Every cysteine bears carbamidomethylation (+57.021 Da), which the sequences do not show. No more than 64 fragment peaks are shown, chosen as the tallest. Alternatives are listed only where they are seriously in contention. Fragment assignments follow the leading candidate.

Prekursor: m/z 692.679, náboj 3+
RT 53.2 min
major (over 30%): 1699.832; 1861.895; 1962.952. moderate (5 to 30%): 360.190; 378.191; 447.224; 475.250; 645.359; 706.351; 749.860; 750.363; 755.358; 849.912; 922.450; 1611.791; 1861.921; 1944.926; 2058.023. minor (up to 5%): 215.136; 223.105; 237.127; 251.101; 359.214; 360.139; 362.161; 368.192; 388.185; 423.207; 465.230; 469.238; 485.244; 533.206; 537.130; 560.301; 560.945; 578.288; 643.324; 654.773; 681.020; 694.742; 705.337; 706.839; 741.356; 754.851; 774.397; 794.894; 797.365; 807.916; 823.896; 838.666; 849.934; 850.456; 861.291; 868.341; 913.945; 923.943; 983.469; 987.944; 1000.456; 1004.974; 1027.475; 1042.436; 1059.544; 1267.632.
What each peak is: y5+ at 475.250, y7+ at 645.359, y8+ at 774.397, y12+ at 1267.632, y14++ at 706.351, y15++ at 749.860, y16+ at 1611.791, y17++ at 849.912, y18+ at 1861.895, y19+ at 1962.952, b2+ at 215.136, b4+ at 465.230, b10+ at 1059.544, y10-NH3+ at 1000.456, y15-NH3++ at 741.356, y18-H2O++ at 922.450, y19-H2O+ at 1944.926, b3-H2O+ at 360.190, b4-H2O+ at 447.224, b5-H2O+ at 560.301, int. YS-CO at 223.105, int. YS at 251.101, y15++ iso1 at 750.363
Leading candidate: ITYSISGSHLDQEGIVGGDK
How sure: 0.99
Modified residues: none | Calculated mass: 2075.0171 Da | Neutral mass: 2075.015 Da | Order not fixed by the main ion series: G7-S8, H9-L10, D11-Q12, G14-I15, V16-K20

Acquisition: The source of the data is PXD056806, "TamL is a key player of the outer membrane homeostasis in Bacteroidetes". The sample was prepared from Flavobacterium johnsoniae. Experimental condition: medium: CYE medium. The protease used was trypsin. The data come from timsTOF Pro.